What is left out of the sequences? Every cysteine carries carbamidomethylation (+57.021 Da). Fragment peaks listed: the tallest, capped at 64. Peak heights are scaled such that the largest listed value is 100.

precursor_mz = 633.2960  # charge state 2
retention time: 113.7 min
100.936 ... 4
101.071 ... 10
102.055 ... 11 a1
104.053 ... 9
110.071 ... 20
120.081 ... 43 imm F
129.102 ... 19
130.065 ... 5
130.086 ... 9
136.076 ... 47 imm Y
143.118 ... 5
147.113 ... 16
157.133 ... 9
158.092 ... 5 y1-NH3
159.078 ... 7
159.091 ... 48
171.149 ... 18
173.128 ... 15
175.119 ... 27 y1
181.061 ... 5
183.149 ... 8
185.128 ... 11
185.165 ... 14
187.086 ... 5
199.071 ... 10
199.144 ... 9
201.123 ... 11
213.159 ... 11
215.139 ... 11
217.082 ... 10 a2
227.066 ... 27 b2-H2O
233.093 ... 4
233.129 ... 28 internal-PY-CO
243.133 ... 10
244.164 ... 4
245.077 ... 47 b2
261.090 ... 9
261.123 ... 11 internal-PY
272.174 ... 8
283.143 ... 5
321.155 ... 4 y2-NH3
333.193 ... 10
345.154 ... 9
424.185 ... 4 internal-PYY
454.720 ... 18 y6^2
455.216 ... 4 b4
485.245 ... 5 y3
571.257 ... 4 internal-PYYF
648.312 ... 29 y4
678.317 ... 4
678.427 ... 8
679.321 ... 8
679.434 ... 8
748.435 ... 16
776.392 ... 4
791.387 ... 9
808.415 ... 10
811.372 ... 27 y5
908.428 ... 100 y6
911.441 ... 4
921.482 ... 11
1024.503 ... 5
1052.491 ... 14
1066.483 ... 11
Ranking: {"EDIPYYFYR": "near certain, 99%"}
Modifications: none
Precursor error: +0.8 ppm
Source protein: Polyunsaturated fatty acid 5-lipoxygenase (ALOX5, P09917)
Protein's organism: Homo sapiens
Order taken from the database: E1-D2, F7-Y8

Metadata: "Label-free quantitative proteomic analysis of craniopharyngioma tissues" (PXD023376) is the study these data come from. The material is from Homo sapiens. Label-free proteomic comparison of the two craniopharyngioma subtypes, adamantinomatous (ACP) and papillary (PCP), using frozen tumor tissue. Six ACP and six PCP tumors were each analysed by single-run LC-MS/MS to find subtype-associated protein changes. Experimental condition: material: tumor tissue; clinical group: papillary craniopharyngioma. Proteins were subjected to digestion with trypsin. Data were collected with HCD fragmentation on Q Exactive Plus.